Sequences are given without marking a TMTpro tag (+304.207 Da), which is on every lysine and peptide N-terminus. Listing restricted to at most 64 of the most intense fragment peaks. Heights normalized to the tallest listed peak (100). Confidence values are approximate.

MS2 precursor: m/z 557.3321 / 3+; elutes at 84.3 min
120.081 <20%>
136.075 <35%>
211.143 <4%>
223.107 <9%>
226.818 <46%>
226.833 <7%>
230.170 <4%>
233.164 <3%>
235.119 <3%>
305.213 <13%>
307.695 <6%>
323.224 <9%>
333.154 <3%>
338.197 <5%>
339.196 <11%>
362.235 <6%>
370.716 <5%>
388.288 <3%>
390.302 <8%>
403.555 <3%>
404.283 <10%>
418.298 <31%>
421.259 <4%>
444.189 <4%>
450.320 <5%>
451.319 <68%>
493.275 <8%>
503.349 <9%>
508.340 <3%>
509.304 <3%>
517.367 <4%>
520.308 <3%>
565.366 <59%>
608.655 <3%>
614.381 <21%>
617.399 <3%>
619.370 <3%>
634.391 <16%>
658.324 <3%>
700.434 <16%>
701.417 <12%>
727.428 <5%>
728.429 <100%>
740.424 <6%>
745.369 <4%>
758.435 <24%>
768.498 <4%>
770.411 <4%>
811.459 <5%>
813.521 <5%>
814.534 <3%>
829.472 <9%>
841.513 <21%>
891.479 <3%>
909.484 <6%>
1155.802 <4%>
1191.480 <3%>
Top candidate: IFYLAGSYK (about even); alternatively LFYLAGSYK (about even)
Measured neutral mass: 1668.974 Da
Fragment ions (best match):
- Imm-F, 120.081
- Imm-Y, 136.075
- tag ion, 305.213
- y(2)²⁺, 307.695
- y(4)-H2O²⁺, 370.716
- a(1), 390.302
- b(1), 418.298
- y(1), 451.319
- b(2), 565.366
- y(2), 614.381
- a(3), 700.434
- y(3), 701.417
- b(3), 728.429
- y(4)-H2O, 740.424
- y(4), 758.435
- y(5)-H2O, 811.459
- a(4), 813.521
- y(5), 829.472
- b(4), 841.513

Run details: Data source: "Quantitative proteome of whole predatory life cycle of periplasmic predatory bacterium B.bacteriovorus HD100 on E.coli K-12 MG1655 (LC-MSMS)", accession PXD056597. This one is from Bdellovibrio bacteriovorus HD100. Experimental condition: strain: HD100 and K-12 MG1655; material: cell pellet; genotype: wild type; medium: Ca/HEPES buffer. Proteins were digested with trypsin. Measurements were performed with Orbitrap Fusion Lumos as the instrument.